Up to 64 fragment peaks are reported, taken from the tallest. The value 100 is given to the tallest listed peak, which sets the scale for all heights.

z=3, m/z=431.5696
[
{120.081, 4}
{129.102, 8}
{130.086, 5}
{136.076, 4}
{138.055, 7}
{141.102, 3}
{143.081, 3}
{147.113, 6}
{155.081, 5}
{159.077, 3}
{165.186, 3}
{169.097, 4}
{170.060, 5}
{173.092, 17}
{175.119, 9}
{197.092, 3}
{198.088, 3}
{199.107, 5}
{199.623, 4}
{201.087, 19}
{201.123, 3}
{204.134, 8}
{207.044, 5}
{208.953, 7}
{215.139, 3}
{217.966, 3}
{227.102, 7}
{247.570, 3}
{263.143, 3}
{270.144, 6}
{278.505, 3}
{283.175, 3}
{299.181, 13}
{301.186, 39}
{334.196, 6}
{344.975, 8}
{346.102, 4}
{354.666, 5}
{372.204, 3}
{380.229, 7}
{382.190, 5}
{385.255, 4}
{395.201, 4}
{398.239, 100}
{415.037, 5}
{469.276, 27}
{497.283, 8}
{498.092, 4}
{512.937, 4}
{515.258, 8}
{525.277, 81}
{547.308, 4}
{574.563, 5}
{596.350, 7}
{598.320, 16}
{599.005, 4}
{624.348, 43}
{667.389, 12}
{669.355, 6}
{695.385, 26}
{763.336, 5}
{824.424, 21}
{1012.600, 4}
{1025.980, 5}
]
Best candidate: AARPEVAEAPPGK (almost certain)
Chemical formula: C56H93N17O18 | Precursor mass error: -1.1 ppm | Share of listed intensity explained: 76% | Protein match: Rrf2 family transcriptional regulator (THSYN_17795, A0A2K8UAL8) | Taxon: Candidatus Thiodictyon | Order not shown by the fragments: P4-E5
Interpreted peaks: 129.102 -> y1-H2O, 130.086 -> y1-NH3, 141.102 -> internal AP-CO, 143.081 -> b2, 147.113 -> y1, 155.081 -> internal PG, 169.097 -> internal AP, 173.092 -> internal AE-CO, 199.107 -> internal PE-CO, 199.623 -> y4^2, 201.087 -> internal AE, 204.134 -> y2, 227.102 -> internal PE, 263.143 -> b5^2, 283.175 -> y3-H2O, 299.181 -> b3, 301.186 -> y3, 380.229 -> y4-H2O, 398.239 -> y4, 469.276 -> y5, 497.283 -> a5, 525.277 -> b5, 596.350 -> a6, 598.320 -> y6, 624.348 -> b6, 667.389 -> a7, 669.355 -> y7, 695.385 -> b7, 824.424 -> b8

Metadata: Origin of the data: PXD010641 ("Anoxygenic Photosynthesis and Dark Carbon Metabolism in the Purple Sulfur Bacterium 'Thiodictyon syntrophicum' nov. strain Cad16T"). Species sampled: Candidatus Thiodictyon syntrophicum str. Cad16. Recorded for this sample: strain: Cad16T; genome: GCA_002813775.1; material: cells from in situ dialysis bag culture; medium: autotrophic Pfennig's medium II; setting: Lake Cadagno chemocline, in situ. enzyme=trypsin. Instrument: Q Exactive, HCD.